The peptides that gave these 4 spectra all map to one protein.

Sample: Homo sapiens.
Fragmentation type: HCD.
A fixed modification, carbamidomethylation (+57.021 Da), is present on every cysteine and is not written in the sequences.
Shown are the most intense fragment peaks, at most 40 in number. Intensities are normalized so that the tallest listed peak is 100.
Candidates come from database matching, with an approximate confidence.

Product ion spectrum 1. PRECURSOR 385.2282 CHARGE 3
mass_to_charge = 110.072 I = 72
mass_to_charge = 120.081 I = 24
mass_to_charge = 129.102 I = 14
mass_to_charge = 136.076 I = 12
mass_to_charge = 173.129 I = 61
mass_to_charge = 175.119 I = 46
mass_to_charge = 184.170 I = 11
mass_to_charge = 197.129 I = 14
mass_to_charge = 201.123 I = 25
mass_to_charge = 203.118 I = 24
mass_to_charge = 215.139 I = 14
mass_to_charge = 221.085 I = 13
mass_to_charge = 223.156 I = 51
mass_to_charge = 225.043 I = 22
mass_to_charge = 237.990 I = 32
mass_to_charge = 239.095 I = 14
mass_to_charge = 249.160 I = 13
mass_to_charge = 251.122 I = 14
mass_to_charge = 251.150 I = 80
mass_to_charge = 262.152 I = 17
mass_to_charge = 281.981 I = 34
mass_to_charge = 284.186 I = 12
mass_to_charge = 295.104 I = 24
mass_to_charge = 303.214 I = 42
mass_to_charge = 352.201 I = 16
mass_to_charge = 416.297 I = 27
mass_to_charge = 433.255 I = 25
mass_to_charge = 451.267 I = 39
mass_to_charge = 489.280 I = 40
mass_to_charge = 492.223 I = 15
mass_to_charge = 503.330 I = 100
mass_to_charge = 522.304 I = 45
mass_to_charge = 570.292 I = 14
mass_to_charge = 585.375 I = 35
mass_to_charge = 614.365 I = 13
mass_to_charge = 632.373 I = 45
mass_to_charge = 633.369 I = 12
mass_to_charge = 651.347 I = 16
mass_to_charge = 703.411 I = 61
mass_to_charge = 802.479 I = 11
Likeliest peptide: HLTVAESLKR
Reliability: 99%
Other candidates: n/a
Assigned peaks: [(110.072, "imm H"), (173.129, "internal TV-28"), (175.119, "y1"), (197.129, "internal LT-18"), (201.123, "internal TV"), (215.139, "internal LT"), (223.156, "a2"), (251.150, "b2"), (303.214, "y2"), (352.201, "b3"), (416.297, "y3"), (433.255, "b4-18"), (451.267, "b4"), (503.330, "y4"), (522.304, "b5"), (614.365, "y5-18"), (632.373, "y5"), (651.347, "b6"), (703.411, "y6"), (802.479, "y7")]

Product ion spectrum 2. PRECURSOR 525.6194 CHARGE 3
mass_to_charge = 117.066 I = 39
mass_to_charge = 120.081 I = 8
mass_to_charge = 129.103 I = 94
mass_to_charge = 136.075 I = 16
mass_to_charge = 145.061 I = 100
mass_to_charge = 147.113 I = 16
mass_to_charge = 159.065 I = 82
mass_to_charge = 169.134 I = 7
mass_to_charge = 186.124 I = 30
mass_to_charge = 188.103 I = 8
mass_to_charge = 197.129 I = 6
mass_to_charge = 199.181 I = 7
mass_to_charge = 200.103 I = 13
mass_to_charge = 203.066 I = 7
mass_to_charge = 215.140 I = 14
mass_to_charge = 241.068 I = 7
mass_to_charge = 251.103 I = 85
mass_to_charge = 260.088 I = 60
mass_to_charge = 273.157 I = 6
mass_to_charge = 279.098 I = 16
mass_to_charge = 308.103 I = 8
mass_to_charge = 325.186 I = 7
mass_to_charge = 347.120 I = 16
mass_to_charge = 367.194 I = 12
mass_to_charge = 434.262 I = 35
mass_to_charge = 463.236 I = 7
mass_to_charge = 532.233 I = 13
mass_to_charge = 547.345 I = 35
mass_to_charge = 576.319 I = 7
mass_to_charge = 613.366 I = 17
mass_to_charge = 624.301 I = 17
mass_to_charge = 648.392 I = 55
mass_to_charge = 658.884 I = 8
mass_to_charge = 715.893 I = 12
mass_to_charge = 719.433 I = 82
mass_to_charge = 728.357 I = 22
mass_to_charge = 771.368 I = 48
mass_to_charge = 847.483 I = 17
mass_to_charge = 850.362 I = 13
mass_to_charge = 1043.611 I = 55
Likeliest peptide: SGDSGKPVQATLSSLK
Reliability: 99%
Other candidates: n/a
Assigned peaks: [(117.066, "a2"), (129.103, "y1-18"), (145.061, "b2"), (147.113, "y1"), (169.134, "internal PV-28"), (186.124, "internal GK"), (197.129, "internal PV"), (200.103, "internal QA"), (203.066, "internal DS"), (215.140, "internal TL"), (260.088, "b3"), (273.157, "internal SGK"), (325.186, "internal PVQ"), (347.120, "b4"), (434.262, "y4"), (532.233, "b6"), (547.345, "y5"), (648.392, "y6"), (715.893, "y14(2+)"), (719.433, "y7"), (728.357, "b8"), (847.483, "y8"), (1043.611, "y10")]

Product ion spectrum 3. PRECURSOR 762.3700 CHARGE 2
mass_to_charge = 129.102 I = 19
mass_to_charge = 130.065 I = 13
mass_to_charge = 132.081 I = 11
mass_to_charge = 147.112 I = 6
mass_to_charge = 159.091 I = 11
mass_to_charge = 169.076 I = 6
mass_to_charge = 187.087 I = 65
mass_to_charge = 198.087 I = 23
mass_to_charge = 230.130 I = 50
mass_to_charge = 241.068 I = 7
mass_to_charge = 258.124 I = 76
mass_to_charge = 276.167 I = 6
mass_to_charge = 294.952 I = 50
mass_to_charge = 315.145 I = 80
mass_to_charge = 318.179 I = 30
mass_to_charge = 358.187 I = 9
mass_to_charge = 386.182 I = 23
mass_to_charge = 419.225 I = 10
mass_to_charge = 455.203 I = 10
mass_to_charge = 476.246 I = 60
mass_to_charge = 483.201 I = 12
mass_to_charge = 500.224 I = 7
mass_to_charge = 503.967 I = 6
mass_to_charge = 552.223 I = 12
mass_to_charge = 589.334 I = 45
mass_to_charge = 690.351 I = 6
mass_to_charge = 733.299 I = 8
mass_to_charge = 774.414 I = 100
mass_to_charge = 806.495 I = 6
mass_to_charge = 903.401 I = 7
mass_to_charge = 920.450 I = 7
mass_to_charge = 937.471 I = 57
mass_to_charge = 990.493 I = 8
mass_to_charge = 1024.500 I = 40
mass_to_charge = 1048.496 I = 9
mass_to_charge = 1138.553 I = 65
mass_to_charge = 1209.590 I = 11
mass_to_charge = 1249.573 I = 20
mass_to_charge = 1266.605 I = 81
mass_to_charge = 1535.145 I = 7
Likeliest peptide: AWGANSYGQLGTGNK
Reliability: 99%
Other candidates: n/a
Assigned peaks: [(129.102, "y1-18"), (147.112, "y1"), (159.091, "imm W"), (230.130, "a2"), (258.124, "b2"), (315.145, "b3"), (318.179, "y3"), (358.187, "a4"), (386.182, "b4"), (419.225, "y4"), (476.246, "y5"), (483.201, "b5-17"), (500.224, "b5"), (589.334, "y6"), (733.299, "b7-17"), (774.414, "y8"), (920.450, "y9-17"), (937.471, "y9"), (1024.500, "y10"), (1048.496, "b10"), (1138.553, "y11"), (1209.590, "y12"), (1249.573, "y13-17"), (1266.605, "y13")]

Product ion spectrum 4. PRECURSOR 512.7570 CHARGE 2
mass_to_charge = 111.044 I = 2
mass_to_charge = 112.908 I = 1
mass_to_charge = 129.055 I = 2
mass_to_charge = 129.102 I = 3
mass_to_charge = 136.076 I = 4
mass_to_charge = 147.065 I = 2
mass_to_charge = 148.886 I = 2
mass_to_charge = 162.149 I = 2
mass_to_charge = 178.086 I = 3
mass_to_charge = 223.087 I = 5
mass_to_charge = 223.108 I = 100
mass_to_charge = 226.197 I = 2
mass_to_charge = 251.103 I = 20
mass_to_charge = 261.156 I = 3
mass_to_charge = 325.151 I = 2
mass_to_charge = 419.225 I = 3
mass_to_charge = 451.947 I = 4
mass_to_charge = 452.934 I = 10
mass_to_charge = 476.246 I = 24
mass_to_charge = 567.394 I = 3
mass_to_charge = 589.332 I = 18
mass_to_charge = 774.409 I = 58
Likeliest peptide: SYGQLGTGNK
Reliability: 99%
Other candidates: n/a
Assigned peaks: [(129.102, "y1-18"), (136.076, "imm Y"), (223.108, "a2"), (251.103, "b2"), (261.156, "y2"), (419.225, "y4"), (476.246, "y5"), (589.332, "y6"), (774.409, "y8")]

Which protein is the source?
RCC1 and BTB domain-containing protein 2 (RCBTB2, O95199).

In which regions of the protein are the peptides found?
SGDSGKPVQATLSSLK (9-24), AWGANSYGQLGTGNK (280-294), SYGQLGTGNK (285-294), HLTVAESLKR (377-386).

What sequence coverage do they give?
7%, that is 41 of 551 residues.